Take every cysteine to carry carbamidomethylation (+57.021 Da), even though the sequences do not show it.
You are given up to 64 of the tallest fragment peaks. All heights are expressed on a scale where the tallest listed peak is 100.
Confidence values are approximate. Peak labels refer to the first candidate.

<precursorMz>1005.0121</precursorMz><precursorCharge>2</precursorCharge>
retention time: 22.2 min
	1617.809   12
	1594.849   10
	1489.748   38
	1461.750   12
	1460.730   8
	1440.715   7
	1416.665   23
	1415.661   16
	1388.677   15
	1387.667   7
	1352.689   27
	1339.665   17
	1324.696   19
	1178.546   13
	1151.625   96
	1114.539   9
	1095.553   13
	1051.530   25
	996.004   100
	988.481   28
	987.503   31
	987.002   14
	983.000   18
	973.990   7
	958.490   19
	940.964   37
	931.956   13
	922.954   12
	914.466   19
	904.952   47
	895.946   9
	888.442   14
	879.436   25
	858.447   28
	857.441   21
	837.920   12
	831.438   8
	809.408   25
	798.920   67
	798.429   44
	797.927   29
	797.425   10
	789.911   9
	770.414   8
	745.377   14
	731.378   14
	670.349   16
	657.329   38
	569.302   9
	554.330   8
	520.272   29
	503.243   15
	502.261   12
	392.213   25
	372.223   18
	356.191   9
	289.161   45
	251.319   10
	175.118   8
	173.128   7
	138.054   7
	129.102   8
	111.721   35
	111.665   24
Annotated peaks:
- y4, 392.213
- y5, 520.272
- y6, 657.329
- y7, 770.414
- y8, 857.441
- y9, 958.490
- y10, 1095.553
- y12, 1339.665
- y13, 1440.715
- y14^2, 798.920
- y16^2, 904.952
- b5, 569.302
- b6, 670.349
- b8, 914.466
- b9, 1051.530
- b12, 1352.689
- b13, 1489.748
- b13^2, 745.377
- b14, 1617.809
- b14^2, 809.408
- b15^2, 837.920
- b16^2, 888.442
- b17^2, 931.956
- y1-18, 129.102
- y5-18, 502.261
- y5-17, 503.243
- y14-18^2, 789.911
- y16-18^2, 895.946
- b16-18^2, 879.436
- b17-18^2, 922.954
- a2, 173.128
- a12, 1324.696
- a13, 1461.750
- precursor-18^2, 996.004
Best candidate: SLPDRTPFHTSLHQGTSK (confident)
Modified residues: none; Formula: C87H137N27O28; Error: -1.5 ppm; Share of listed intensity explained: 54%; Bonds covered: 14 of 17; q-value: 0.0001; Source protein: Dematin (DMTN, Q08495); Residues whose order the peaks leave open: S1-L2, P3-D4, P7-F8

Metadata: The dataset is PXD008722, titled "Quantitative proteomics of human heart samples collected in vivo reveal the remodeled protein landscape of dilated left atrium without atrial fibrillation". Organism of origin: Homo sapiens. Conditions of this sample: material: right atrium biopsy; clinical group: mitral valve regurgitation; fraction: 12. Protease used: trypsin. Instrument and fragmentation method: Q Exactive, HCD.